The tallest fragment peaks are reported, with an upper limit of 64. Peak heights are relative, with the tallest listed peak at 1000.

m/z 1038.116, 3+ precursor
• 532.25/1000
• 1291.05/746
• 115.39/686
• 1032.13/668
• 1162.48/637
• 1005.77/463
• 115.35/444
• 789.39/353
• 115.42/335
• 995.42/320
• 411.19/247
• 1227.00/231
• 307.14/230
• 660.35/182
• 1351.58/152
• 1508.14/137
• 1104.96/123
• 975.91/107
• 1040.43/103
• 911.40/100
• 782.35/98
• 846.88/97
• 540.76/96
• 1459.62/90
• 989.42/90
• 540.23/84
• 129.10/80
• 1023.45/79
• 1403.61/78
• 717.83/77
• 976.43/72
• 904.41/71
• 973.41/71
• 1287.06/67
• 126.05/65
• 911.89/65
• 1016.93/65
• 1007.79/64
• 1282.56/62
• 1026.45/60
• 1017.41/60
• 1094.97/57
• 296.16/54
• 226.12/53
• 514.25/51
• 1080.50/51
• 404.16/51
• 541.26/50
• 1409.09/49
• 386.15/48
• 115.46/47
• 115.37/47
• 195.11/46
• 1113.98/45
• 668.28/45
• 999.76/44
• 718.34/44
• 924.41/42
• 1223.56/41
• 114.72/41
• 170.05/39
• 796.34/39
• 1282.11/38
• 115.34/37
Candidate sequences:
1. PPTDEQQQRPQEEEEEEEDEKPQC[Carbamidomethyl]K, 0.99
Formula: C125H194N36O55S; Calculated monoisotopic mass: 3111.3211 Da; Matched intensity: 64%; Bond coverage: 20 of 24; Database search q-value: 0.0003; Measured neutral mass: 3111.326 Da
Explained peaks: 307.14 -> y2, 532.25 -> y4, 660.35 -> y5, 789.39 -> y6, 904.41 -> y7, 1016.93 -> y16^2, 1094.97 -> y17^2, 1287.06 -> y20^2, 1351.58 -> y21^2, 1409.09 -> y22^2, 1459.62 -> y23^2, 973.41 -> y23^3, 1508.14 -> y24^2, 1005.77 -> y24^3, 195.11 -> b2, 296.16 -> b3, 411.19 -> b4, 540.23 -> b5, 668.28 -> b6, 796.34 -> b7, 924.41 -> b8, 1080.50 -> b9, 540.76 -> b9^2, 717.83 -> b12^2, 782.35 -> b13^2, 846.88 -> b14^2, 911.40 -> b15^2, 975.91 -> b16^2, 1040.43 -> b17^2, 1104.96 -> b18^2, 1227.00 -> b20^2, 1291.05 -> b21^2, 1403.61 -> b23^2, 129.10 -> y1-H2O, 514.25 -> y4-H2O, 1032.13 -> precursor-H2O^3, 226.12 -> int(PQ), 386.15 -> int(PQC[Carbamidomethyl])

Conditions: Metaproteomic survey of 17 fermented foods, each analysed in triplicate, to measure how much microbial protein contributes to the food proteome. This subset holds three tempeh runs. Conditions of this sample: material: tempeh; extract: SDS lysate, S-Trap tryptic peptides. Digestion was done with trypsin. Fragmentation by HCD; spectra measured on Orbitrap Exploris 480.